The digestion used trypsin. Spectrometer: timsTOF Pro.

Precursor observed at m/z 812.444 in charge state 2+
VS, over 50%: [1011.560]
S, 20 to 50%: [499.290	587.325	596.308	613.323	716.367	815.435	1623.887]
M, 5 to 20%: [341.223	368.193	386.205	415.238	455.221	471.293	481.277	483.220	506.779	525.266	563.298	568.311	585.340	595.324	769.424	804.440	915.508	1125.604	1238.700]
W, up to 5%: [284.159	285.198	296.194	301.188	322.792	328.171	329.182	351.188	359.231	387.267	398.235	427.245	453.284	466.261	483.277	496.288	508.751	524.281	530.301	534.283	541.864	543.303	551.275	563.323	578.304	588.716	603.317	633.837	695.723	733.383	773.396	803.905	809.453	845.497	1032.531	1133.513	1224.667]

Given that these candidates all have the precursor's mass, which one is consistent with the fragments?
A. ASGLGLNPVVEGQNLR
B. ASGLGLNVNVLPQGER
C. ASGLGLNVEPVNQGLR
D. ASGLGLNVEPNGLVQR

A, peptide ASGLGLNPVVEGQNLR. Matched b and y ions per candidate: 13 for A, 8 for B, 9 for C and 8 for D.

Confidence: secure
Assigned peaks: 530.301 -> y4; 587.325 -> y5; 716.367 -> y6; 815.435 -> y7; 1011.560 -> y9; 1125.604 -> y10; 563.298 -> y10^2+; 1238.700 -> y11; 329.182 -> b4; 386.205 -> b5; 499.290 -> b6; 613.323 -> b7; 809.453 -> b9; 368.193 -> b5-18; 481.277 -> b6-18; 595.324 -> b7-18; 596.308 -> b7-17; 301.188 -> a4; 471.293 -> a6; 1623.887 -> p; 296.194 -> int(PVV)